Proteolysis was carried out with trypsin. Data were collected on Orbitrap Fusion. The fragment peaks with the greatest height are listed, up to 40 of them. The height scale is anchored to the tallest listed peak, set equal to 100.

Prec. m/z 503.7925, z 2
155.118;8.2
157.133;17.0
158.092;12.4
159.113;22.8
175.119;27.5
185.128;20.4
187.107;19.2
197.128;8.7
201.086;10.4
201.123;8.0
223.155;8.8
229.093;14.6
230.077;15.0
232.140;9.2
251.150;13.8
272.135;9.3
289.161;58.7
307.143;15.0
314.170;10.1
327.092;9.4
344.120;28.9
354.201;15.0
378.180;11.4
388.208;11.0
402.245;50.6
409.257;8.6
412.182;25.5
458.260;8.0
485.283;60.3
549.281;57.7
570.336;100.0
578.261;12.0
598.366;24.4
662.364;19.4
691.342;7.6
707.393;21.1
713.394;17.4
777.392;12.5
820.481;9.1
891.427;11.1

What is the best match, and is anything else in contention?
#1 SVLHPQGLR: 99%

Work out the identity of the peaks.
ion	m/z
y1-NH3	158.092
a2	159.113
y1	175.119
b2	187.107
y6^2	354.201
y5	570.336
b6	662.364
y6	707.393
y7	820.481

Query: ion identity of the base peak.
Peak m/z 570.336 -> y5: the last 5 residues (PQGLR), charge 1+.